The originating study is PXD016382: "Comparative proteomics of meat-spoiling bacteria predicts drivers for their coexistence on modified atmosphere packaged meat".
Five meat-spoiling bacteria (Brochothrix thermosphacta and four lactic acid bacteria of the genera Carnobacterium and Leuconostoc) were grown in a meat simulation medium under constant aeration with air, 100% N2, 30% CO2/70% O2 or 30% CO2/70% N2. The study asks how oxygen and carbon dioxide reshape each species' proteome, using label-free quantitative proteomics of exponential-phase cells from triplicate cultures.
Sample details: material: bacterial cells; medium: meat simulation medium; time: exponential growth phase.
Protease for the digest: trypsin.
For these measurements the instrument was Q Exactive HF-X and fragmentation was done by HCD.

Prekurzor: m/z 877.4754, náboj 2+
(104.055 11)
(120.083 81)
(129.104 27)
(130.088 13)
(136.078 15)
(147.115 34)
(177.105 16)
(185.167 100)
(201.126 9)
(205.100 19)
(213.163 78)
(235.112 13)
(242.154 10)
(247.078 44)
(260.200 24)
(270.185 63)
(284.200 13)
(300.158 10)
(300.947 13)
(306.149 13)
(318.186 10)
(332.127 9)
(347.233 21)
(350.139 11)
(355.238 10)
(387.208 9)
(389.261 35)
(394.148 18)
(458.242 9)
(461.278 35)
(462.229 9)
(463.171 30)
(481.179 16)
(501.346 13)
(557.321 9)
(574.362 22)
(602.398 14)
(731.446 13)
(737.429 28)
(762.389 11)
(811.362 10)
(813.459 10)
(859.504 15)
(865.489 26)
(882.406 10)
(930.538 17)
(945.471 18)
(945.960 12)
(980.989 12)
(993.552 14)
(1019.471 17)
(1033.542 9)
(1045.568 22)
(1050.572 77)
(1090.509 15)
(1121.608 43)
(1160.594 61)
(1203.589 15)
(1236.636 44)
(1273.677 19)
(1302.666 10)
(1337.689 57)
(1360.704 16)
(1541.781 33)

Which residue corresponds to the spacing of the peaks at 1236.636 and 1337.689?
Observed 101.053, residue mass 101.048, matched to threonine (T).

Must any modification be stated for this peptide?
None.

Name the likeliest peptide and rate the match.
VLGFTDAGQQYLNSIK [high, 99%]

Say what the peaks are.
120.083 [imm(F)], 129.104 [y1-H2O], 130.088 [y1-NH3], 136.078 [imm(Y)], 147.115 [y1], 177.105 [int GF-CO], 185.167 [a2], 201.126 [int SI], 205.100 [int GF], 213.163 [b2], 260.200 [y2], 270.185 [b3], 306.149 [int GFT], 318.186 [int LGF], 347.233 [y3], 461.278 [y4], 574.362 [y5], 737.429 [y6], 762.389 [y14-H2O++], 865.489 [y7], 993.552 [y8], 1033.542 [y9-NH3], 1050.572 [y9], 1121.608 [y10], 1236.636 [y11], 1337.689 [y12], 1541.781 [y14]
Likely co-fragmented peptide: MDFSIDDAQETGAIIK (2+, m/z 877.43): 247.078 [b2], 394.148 [b3], 481.179 [b4], 501.346 [y5], 602.398 [y6], 859.504 [y8], 930.538 [y9], 1045.568 [y10], 1160.594 [y11], 1273.677 [y12], 1360.704 [y13]